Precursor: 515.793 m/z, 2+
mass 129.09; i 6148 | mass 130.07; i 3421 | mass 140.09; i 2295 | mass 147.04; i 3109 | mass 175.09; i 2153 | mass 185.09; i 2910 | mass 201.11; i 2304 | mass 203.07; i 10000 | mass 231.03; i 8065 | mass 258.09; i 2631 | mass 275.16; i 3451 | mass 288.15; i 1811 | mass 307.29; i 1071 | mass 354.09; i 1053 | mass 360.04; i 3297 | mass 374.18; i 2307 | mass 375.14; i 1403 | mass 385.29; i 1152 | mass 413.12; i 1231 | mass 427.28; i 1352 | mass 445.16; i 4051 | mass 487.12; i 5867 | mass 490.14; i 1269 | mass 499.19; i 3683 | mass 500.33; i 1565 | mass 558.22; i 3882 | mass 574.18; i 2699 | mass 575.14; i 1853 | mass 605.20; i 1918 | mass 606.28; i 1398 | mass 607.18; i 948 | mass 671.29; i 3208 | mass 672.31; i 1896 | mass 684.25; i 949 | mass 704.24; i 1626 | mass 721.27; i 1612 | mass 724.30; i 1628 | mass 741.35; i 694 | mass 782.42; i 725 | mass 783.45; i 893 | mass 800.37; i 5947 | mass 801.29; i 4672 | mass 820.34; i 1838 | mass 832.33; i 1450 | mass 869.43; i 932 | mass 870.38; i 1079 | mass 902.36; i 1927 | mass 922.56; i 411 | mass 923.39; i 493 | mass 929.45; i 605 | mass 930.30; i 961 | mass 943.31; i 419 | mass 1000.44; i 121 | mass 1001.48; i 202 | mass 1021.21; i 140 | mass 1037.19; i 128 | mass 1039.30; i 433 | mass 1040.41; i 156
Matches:
1) TEELLAVQK: high
Mods: none; Molecular formula: C45H79N11O16; Monoisotopic mass: 1029.5706 Da; Bond coverage: 8 of 8; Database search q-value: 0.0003
Identified fragments:
mass 129.09; i 6148; assignment y1-H2O | mass 130.07; i 3421; assignment ? | mass 140.09; i 2295; assignment ? | mass 147.04; i 3109; assignment y1 | mass 175.09; i 2153; assignment ? | mass 185.09; i 2910; assignment ? | mass 201.11; i 2304; assignment ? | mass 203.07; i 10000; assignment a2 | mass 231.03; i 8065; assignment b2 | mass 258.09; i 2631; assignment y2-NH3 | mass 275.16; i 3451; assignment y2 | mass 288.15; i 1811; assignment ? | mass 307.29; i 1071; assignment ? | mass 354.09; i 1053; assignment ? | mass 360.04; i 3297; assignment b3 | mass 374.18; i 2307; assignment y3 | mass 375.14; i 1403; assignment ? | mass 385.29; i 1152; assignment ? | mass 413.12; i 1231; assignment ? | mass 427.28; i 1352; assignment ? | mass 445.16; i 4051; assignment y4 | mass 487.12; i 5867; assignment ? | mass 490.14; i 1269; assignment ? | mass 499.19; i 3683; assignment ? | mass 500.33; i 1565; assignment ? | mass 558.22; i 3882; assignment y5 | mass 574.18; i 2699; assignment ? | mass 575.14; i 1853; assignment ? | mass 605.20; i 1918; assignment ? | mass 606.28; i 1398; assignment ? | mass 607.18; i 948; assignment ? | mass 671.29; i 3208; assignment y6 | mass 672.31; i 1896; assignment ? | mass 684.25; i 949; assignment ? | mass 704.24; i 1626; assignment ? | mass 721.27; i 1612; assignment ? | mass 724.30; i 1628; assignment ? | mass 741.35; i 694; assignment ? | mass 782.42; i 725; assignment y7-H2O | mass 783.45; i 893; assignment ? | mass 800.37; i 5947; assignment y7 | mass 801.29; i 4672; assignment ? | mass 820.34; i 1838; assignment ? | mass 832.33; i 1450; assignment ? | mass 869.43; i 932; assignment ? | mass 870.38; i 1079; assignment ? | mass 902.36; i 1927; assignment ? | mass 922.56; i 411; assignment ? | mass 923.39; i 493; assignment ? | mass 929.45; i 605; assignment y8 | mass 930.30; i 961; assignment ? | mass 943.31; i 419; assignment ? | mass 1000.44; i 121; assignment ? | mass 1001.48; i 202; assignment ? | mass 1021.21; i 140; assignment ? | mass 1037.19; i 128; assignment ? | mass 1039.30; i 433; assignment ? | mass 1040.41; i 156; assignment ?

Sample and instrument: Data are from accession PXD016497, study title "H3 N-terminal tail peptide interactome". Source organism: Xenopus laevis. Sample details: material: egg extract; extract: biotinylated H3.3 N-terminal tail peptide pull-down, streptavidin beads. For digestion, trypsin was used. Fragment spectra were generated by HCD and measured on Orbitrap Fusion. Fragments were measured at unit resolution, so match them within 0.5 m/z.